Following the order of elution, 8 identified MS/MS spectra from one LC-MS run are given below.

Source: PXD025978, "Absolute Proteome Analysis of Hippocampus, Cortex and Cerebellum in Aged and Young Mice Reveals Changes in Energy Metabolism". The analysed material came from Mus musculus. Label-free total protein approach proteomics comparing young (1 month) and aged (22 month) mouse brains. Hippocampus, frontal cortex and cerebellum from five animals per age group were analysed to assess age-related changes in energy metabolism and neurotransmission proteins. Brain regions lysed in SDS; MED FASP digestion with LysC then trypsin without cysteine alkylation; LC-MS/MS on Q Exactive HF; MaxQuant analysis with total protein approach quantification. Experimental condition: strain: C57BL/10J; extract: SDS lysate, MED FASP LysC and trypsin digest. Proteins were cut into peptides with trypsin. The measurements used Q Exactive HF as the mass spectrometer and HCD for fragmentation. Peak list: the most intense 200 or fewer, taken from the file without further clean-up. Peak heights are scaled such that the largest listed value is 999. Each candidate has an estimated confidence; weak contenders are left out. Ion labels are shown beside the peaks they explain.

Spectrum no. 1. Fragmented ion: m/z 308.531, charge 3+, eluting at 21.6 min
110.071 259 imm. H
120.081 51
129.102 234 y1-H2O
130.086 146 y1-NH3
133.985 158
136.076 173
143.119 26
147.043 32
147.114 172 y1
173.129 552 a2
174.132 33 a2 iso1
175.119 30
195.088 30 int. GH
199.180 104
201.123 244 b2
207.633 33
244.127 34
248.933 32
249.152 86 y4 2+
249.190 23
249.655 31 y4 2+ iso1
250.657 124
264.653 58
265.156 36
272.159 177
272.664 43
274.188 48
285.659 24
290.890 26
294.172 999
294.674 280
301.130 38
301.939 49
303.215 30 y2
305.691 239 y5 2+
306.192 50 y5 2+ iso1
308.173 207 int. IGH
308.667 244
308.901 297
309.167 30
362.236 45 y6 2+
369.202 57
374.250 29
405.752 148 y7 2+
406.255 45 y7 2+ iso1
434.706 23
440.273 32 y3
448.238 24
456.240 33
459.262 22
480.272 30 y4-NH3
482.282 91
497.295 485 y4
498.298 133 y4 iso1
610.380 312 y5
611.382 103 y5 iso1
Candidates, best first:
1. ISLIGHRK	0.99
Monoisotopic mass: 922.5712 Da
Source protein: Ankyrin repeat and sterile alpha motif domain-containing protein 1B (Anks1b, Q8BIZ1)

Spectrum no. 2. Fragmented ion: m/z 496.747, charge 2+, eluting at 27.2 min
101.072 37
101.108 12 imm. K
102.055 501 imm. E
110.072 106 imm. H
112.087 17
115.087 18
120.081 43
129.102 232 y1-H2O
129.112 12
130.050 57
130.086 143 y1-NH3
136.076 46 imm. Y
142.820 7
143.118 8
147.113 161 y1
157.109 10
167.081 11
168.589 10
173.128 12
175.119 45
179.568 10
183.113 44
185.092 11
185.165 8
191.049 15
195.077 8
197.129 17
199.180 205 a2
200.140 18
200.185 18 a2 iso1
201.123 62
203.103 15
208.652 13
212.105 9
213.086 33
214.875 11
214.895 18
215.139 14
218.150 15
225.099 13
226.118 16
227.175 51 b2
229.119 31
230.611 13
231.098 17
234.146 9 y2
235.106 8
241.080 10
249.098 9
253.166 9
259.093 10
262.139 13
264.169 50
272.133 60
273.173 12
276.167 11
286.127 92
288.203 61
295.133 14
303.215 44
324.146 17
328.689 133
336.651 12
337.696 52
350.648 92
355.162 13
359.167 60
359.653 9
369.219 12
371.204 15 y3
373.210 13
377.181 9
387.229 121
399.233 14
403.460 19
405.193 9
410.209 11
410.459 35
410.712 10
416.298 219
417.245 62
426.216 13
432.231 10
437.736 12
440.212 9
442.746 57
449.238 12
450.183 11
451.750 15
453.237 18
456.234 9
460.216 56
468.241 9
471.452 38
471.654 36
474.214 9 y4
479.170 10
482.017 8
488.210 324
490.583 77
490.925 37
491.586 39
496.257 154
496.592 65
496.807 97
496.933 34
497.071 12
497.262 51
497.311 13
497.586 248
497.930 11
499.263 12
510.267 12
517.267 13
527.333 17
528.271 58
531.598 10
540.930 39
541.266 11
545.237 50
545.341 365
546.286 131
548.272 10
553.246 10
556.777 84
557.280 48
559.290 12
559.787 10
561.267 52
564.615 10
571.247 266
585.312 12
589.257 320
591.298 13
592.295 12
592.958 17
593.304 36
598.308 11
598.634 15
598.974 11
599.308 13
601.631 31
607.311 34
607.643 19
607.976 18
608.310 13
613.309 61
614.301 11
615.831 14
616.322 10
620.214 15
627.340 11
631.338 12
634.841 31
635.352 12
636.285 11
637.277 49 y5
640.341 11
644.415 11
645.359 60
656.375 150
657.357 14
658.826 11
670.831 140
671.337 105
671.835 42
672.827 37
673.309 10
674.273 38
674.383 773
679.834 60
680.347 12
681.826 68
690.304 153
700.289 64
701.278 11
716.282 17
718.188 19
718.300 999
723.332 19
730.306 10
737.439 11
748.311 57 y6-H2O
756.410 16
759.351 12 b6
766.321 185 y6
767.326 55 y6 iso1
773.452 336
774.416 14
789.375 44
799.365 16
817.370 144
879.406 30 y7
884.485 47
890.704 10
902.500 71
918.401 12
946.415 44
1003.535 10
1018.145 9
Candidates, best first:
1. LIEYCHSK	0.90
Monoisotopic mass: 991.4797 Da
Source protein: Aldo-keto reductase family 1 member B1 (Akr1b1, P45376)
Likely co-fragmented peptide: RDSETEVEELRK (3+), giving y2 303.215, b3 359.167, y3 416.298, b4 488.210, y4 545.341, b5 589.257, y5 674.383, b6 718.300, y6 773.452, b7 817.370, y7 902.500, b8 946.415

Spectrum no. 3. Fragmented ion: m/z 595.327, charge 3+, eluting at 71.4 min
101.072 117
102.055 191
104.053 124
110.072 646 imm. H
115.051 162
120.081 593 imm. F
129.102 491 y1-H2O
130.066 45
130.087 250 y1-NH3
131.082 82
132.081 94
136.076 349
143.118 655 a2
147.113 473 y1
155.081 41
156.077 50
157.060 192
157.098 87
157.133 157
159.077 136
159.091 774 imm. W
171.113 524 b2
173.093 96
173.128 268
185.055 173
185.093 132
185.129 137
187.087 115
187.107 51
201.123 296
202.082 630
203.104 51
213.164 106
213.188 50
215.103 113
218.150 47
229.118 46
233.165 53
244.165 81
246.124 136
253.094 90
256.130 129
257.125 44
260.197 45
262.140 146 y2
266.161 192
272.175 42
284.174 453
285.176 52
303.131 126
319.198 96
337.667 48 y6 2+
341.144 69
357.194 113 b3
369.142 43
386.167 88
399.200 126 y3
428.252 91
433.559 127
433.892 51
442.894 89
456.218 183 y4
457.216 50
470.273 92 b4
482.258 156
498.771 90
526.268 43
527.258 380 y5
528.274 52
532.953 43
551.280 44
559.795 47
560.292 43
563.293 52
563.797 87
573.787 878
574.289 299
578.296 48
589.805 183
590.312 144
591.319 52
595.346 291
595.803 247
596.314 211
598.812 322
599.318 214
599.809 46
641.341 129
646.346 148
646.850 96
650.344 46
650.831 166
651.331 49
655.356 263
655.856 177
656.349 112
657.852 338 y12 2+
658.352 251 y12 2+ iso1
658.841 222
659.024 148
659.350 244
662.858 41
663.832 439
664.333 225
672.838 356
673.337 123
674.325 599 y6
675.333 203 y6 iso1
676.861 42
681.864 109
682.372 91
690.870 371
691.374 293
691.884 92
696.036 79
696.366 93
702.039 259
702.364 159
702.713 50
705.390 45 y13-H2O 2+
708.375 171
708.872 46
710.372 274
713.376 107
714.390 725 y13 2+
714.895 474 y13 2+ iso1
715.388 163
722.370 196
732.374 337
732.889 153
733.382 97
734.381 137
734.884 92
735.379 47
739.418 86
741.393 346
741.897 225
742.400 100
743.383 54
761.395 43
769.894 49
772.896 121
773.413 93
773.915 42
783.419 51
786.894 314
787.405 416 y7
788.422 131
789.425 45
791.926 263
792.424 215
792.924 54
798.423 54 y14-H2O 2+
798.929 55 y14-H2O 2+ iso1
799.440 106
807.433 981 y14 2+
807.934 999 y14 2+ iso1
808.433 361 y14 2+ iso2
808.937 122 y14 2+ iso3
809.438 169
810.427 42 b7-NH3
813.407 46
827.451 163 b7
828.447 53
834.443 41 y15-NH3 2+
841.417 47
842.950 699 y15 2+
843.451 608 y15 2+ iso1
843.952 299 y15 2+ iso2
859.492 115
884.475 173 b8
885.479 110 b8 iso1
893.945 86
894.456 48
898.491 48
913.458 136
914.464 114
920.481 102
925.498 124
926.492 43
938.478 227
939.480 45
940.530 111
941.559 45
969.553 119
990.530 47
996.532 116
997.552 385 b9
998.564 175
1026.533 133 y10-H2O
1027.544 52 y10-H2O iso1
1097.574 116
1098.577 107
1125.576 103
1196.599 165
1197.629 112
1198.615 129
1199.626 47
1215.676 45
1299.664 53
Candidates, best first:
1. VAWLNRSGIIFAGHDK	0.99
Monoisotopic mass: 1782.9529 Da
Source protein: Limbic system-associated membrane protein (Lsamp, Q8BLK3)

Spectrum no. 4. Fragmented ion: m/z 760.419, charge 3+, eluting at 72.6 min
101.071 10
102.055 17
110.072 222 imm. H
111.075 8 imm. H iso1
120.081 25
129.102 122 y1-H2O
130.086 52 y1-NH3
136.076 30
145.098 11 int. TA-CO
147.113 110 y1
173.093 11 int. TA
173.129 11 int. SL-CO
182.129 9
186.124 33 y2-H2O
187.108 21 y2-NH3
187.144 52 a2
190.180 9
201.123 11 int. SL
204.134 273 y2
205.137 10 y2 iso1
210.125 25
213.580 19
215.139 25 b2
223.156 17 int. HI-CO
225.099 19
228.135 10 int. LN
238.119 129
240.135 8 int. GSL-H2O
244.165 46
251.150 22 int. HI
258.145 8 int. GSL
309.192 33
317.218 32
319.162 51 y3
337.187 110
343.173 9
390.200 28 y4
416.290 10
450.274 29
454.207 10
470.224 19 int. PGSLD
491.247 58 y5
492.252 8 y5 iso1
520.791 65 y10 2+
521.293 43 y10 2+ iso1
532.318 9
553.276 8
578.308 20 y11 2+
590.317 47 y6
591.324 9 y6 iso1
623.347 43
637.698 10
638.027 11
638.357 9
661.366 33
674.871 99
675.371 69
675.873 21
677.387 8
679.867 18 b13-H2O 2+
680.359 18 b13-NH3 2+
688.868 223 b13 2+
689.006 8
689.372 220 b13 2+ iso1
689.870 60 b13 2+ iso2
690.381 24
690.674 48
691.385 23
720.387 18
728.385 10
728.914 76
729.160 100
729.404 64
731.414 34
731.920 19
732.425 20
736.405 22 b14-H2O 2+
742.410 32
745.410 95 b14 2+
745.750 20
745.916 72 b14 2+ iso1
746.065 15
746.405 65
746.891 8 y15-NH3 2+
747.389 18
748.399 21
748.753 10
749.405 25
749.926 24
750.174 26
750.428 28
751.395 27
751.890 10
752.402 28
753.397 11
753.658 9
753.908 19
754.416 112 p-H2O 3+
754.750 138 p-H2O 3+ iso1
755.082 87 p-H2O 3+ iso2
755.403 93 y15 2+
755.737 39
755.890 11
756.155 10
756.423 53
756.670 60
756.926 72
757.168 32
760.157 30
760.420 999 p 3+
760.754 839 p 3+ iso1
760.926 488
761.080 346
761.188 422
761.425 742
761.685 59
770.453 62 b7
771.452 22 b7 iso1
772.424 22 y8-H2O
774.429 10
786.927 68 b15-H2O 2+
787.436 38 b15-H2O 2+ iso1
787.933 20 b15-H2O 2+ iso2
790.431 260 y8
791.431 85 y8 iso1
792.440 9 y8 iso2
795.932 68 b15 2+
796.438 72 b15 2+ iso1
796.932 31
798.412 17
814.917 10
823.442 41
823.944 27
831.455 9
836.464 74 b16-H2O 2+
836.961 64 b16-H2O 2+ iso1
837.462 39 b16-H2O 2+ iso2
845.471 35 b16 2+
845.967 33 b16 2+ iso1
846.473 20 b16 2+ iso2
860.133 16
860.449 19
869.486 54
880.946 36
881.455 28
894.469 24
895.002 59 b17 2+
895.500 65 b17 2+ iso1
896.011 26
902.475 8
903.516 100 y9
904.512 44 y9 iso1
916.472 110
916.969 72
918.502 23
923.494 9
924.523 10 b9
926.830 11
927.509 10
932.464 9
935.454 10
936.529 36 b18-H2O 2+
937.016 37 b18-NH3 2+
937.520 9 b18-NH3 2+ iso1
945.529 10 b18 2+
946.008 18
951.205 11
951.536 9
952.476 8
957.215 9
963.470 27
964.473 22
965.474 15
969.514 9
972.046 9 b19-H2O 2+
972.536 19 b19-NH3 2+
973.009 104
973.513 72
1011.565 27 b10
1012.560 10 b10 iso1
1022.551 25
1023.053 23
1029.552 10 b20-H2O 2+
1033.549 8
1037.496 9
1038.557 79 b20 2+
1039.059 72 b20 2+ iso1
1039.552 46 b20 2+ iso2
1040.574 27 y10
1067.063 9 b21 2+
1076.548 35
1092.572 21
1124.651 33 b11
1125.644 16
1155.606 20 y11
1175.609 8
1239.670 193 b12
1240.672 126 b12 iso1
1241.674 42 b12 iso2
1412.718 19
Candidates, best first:
1. TLNIRTAPGSLDHITVVTADGK	0.99
Monoisotopic mass: 2278.2281 Da
Source protein: Ribosome-recycling factor, mitochondrial (Mrrf, Q9D6S7)

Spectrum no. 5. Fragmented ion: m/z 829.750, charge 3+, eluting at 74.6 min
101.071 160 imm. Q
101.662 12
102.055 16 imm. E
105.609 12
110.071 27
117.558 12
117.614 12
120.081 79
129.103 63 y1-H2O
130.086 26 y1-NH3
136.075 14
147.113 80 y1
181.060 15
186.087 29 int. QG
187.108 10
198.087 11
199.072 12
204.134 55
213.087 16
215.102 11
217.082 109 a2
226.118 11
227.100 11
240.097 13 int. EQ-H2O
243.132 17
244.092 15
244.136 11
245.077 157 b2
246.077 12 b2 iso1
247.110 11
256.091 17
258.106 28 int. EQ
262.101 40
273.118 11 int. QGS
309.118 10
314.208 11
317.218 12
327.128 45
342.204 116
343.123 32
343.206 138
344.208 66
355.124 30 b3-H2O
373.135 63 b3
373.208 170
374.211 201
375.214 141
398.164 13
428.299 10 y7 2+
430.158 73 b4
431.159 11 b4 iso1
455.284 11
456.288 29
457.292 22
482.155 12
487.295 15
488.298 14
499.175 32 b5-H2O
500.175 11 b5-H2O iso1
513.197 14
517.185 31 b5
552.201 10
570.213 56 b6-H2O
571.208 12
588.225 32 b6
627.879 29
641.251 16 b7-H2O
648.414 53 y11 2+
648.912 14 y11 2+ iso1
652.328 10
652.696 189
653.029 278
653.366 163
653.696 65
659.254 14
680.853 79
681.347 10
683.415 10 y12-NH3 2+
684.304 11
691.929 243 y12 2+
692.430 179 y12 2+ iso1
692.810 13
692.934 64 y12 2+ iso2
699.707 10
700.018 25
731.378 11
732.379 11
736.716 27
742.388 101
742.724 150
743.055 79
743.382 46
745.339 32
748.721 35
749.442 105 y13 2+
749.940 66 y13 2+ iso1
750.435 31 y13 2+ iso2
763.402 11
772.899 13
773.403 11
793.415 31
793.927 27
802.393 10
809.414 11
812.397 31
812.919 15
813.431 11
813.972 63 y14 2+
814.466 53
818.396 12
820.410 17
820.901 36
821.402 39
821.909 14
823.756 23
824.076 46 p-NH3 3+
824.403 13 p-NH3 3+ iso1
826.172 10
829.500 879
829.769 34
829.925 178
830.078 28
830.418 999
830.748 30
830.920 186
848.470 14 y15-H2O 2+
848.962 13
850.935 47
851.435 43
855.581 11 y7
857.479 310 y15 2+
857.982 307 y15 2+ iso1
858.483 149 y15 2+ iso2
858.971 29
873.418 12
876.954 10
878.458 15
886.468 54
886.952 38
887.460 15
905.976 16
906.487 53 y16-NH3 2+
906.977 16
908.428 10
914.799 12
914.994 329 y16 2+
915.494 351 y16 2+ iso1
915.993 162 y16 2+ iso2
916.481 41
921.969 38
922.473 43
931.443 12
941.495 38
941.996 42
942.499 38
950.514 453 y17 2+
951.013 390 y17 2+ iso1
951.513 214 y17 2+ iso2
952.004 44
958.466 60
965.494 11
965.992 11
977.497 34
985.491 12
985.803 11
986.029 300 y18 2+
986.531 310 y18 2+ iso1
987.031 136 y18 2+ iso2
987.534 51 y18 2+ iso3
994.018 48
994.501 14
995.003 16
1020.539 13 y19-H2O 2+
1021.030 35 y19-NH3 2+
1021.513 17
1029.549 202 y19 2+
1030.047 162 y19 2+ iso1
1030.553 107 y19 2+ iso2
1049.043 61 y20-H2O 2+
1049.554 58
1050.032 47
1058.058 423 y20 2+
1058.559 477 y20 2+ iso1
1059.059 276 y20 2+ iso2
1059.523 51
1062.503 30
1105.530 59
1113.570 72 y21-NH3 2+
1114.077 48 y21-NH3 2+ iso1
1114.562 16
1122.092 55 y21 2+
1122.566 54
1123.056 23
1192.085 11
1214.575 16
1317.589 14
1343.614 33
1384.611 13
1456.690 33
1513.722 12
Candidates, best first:
1. DEQGSAADSEDSPTIEAVRLLRK	0.99
Monoisotopic mass: 2486.2249 Da
Source protein: Delta-aminolevulinic acid dehydratase (Alad, P10518)

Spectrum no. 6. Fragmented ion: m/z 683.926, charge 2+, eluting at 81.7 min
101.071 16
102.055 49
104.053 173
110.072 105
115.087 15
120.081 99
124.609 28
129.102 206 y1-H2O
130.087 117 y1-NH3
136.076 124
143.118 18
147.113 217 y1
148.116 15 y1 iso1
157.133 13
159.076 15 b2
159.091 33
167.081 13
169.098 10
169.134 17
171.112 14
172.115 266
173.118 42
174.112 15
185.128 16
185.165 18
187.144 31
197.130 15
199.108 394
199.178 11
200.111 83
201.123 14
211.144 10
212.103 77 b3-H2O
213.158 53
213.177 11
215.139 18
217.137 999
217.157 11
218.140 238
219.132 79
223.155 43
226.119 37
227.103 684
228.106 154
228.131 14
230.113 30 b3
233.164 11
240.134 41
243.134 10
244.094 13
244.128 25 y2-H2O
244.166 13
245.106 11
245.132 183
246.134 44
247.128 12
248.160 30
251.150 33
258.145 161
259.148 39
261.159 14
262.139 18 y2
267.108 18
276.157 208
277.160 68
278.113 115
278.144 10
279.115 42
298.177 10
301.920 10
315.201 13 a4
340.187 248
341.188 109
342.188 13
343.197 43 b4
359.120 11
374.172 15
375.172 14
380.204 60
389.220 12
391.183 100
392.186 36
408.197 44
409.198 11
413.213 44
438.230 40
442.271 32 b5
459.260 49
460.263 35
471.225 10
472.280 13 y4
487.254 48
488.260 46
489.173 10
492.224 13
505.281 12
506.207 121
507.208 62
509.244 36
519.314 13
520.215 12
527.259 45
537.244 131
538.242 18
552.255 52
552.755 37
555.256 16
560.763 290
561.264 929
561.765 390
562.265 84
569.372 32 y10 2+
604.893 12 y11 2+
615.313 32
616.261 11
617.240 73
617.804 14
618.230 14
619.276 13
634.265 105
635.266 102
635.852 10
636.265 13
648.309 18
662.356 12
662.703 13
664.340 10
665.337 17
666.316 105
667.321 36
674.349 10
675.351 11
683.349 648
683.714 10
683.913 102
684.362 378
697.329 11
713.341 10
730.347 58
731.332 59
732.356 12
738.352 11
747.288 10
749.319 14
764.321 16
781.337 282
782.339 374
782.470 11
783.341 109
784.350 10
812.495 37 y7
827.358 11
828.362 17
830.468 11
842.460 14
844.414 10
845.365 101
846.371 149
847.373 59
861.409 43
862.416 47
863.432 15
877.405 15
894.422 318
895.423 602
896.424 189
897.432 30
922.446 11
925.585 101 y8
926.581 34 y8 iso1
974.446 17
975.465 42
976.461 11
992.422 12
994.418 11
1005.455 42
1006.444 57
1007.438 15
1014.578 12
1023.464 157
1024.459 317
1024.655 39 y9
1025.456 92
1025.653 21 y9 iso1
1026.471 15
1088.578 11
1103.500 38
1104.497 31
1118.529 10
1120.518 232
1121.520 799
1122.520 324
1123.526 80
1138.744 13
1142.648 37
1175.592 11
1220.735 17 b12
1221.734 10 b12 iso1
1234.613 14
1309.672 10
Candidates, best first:
1. GTALVLARLPLDK	0.90
Monoisotopic mass: 1365.8344 Da
Source protein: Transportin-3 (Tnpo3, Q6P2B1)
Likely co-fragmented peptide: MLPELFQDDEK (2+), giving b2 245.132, y2 276.157, y3 391.183, b4 471.225, y4 506.207, y5 634.265, y6 781.337, y7 894.422, y8 1023.464, y9 1120.518

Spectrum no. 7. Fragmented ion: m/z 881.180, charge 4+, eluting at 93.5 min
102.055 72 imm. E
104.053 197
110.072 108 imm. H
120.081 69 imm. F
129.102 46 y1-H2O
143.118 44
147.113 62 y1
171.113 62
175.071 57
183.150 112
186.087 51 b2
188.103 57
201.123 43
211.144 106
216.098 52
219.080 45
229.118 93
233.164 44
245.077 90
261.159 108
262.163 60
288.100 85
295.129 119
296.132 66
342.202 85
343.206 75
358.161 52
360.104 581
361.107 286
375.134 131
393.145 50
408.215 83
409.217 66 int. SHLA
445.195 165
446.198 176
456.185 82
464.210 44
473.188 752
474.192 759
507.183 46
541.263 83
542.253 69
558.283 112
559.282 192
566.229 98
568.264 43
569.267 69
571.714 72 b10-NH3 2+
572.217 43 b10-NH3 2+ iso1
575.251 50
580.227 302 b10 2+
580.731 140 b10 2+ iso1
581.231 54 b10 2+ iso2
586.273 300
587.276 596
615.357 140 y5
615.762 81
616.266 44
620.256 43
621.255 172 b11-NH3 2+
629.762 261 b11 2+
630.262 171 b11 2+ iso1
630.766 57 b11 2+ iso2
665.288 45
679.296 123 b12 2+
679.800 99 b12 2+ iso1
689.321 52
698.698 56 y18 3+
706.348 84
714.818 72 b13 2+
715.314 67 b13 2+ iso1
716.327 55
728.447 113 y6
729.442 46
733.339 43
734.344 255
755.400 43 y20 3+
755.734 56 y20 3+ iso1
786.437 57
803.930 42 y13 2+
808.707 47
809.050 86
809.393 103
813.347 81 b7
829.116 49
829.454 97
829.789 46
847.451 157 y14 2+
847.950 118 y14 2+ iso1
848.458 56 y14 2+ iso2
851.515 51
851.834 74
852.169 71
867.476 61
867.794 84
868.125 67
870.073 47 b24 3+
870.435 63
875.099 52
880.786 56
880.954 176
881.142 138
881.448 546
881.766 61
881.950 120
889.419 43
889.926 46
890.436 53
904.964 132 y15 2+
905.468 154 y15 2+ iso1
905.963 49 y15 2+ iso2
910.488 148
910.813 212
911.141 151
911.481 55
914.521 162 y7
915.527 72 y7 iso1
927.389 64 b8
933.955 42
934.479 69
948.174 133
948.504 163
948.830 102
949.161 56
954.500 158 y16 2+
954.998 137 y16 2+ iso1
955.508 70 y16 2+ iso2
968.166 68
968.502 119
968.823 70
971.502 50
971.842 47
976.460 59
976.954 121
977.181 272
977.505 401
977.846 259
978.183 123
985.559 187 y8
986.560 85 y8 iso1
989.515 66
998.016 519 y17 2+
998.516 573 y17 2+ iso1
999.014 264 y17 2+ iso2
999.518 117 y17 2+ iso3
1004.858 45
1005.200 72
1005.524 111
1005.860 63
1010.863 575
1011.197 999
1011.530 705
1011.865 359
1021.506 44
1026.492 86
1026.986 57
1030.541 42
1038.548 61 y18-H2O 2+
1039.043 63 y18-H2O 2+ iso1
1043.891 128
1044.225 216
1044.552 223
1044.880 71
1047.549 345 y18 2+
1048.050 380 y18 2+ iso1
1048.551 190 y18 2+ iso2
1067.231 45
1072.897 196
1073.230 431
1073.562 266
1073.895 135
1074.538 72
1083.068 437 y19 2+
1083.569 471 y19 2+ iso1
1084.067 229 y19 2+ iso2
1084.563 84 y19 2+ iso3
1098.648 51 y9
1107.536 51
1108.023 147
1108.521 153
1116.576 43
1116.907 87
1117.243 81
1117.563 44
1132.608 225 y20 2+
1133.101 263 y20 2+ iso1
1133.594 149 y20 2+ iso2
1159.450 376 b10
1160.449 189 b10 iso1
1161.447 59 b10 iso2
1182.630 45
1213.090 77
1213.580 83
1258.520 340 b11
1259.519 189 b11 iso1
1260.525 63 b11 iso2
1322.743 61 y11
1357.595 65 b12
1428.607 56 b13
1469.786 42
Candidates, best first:
1. ANEFHDVNCEVVAVSVDSHFSHLAWINTPRK	0.99
Monoisotopic mass: 3520.6946 Da
Source protein: Thioredoxin-dependent peroxide reductase, mitochondrial (Prdx3, P20108)

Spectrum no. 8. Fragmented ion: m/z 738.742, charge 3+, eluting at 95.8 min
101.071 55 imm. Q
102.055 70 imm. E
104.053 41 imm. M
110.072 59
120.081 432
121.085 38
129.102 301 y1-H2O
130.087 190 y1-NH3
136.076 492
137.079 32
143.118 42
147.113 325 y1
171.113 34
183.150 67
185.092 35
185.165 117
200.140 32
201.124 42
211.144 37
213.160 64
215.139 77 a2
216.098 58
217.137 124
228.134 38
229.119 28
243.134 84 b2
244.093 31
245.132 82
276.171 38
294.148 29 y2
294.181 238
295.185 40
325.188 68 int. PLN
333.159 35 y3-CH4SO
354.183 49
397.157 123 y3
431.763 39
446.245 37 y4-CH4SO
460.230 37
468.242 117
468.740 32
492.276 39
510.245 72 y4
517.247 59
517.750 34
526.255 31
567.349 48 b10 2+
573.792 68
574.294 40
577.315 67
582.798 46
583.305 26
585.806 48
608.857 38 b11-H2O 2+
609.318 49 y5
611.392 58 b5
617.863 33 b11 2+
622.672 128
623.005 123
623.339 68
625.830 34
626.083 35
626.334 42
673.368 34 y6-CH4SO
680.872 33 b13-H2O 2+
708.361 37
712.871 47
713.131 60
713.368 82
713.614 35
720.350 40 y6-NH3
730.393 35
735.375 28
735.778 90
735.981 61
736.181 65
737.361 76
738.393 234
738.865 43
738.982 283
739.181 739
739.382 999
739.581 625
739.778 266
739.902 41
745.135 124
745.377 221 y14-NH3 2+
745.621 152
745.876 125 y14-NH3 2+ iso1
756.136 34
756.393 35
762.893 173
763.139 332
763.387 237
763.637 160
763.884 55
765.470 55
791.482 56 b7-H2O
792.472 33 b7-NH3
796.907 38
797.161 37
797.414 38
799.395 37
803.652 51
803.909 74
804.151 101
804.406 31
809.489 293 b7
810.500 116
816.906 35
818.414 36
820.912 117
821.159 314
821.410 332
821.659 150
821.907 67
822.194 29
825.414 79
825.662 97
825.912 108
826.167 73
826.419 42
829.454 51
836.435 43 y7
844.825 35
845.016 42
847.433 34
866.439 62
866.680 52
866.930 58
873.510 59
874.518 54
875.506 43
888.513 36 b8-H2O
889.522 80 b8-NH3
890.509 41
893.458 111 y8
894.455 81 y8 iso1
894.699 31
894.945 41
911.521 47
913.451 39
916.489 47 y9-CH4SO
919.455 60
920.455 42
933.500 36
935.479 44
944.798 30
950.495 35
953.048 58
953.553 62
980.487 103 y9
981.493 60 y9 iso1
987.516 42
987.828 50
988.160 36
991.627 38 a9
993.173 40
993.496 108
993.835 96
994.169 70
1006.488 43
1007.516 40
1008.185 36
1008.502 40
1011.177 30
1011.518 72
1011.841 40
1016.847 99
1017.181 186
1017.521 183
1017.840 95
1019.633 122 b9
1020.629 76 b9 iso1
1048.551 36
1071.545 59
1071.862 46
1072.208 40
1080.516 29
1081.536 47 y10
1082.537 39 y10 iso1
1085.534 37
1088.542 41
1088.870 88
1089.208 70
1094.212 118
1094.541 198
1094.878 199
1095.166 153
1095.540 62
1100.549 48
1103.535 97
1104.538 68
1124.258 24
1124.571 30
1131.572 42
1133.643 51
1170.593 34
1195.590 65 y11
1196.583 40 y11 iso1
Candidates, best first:
1. IEVRIPTPLNTSGVQVICM[+15.9949]K	0.99
Monoisotopic mass: 2213.1912 Da
Source protein: AP-2 complex subunit mu (Ap2m1, P84091)